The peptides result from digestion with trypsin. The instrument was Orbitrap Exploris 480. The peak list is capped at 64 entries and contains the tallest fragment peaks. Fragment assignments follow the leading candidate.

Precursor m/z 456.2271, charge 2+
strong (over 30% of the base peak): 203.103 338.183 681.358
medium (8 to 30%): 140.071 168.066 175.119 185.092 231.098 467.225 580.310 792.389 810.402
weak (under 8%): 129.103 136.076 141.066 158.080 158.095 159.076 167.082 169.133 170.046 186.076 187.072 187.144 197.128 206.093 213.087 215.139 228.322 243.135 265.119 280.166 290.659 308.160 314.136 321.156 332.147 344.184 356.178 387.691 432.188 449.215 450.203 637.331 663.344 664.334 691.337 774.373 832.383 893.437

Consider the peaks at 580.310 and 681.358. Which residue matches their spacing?
Measured gap 101.048 versus residue mass 101.048: a match to threonine (T).

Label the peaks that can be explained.
175.12 [y1]; 338.18 [y2]; 467.23 [y3]; 580.31 [y4]; 290.66 [y4 2+]; 681.36 [y5]; 810.40 [y6]; 231.10 [b2]; 332.15 [b3]; 158.10 [y1-NH3]; 321.16 [y2-NH3]; 449.22 [y3-H2O]; 450.20 [y3-NH3]; 663.34 [y5-H2O]; 664.33 [y5-NH3]; 792.39 [y6-H2O]; 213.09 [b2-H2O]; 314.14 [b3-H2O]; 203.10 [a2]; 187.14 [internal TL-CO]; 197.13 [internal TL-H2O]; 215.14 [internal TL]; 243.14 [internal LE]; 344.18 [internal ETL]; 136.08 [Imm-Y]

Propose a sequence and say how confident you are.
TETLEYR
Posterior probability: 99%

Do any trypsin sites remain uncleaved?
It has none.